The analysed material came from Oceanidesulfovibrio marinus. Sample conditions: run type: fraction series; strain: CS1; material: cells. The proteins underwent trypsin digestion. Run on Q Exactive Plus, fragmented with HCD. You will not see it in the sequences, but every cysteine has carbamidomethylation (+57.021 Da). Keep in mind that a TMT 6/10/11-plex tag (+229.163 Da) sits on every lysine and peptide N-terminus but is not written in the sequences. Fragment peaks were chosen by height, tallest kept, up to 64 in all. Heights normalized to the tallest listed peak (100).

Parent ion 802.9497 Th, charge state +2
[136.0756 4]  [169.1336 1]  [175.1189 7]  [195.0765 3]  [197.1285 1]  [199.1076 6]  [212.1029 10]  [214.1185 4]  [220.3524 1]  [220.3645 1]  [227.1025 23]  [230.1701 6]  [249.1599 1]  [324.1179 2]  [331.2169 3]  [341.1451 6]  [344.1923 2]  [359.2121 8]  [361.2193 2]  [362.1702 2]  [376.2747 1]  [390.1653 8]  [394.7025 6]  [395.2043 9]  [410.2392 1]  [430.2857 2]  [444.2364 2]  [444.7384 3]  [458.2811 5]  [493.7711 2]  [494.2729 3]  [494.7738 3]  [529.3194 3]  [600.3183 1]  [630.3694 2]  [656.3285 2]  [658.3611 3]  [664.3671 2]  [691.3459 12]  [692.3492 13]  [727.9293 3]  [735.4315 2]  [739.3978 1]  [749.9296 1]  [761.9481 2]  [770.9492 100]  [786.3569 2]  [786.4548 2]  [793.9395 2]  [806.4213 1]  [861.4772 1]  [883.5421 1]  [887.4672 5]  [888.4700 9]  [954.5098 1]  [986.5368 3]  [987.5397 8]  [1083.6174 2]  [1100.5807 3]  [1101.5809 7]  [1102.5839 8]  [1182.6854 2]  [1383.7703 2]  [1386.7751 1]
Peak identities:
- y1, 175.1189
- whole tag, 230.1701
- a1, 331.2169
- y3-17, 344.1923
- b1, 359.2121
- y3, 361.2193
- a2, 430.2857
- b2, 458.2811
- b3, 529.3194
- a4, 630.3694
- b4, 658.3611
- precursor-64(2+), 770.9492
- precursor-18(2+), 793.9395
- b7-64, 954.5098
- y10-64, 1083.6174
- y11-64, 1182.6854
Top hit: EVAEM[Oxidation]VNIISVR
ID confidence: strong
PTMs: oxidation on M5; Chemical formula: C66[13C]4H122N17[15N]O22S; Error: +2.6 ppm; Explained intensity: 43%; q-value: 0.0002; Species: Oceanidesulfovibrio marinus; Observed mass: 1603.885 Da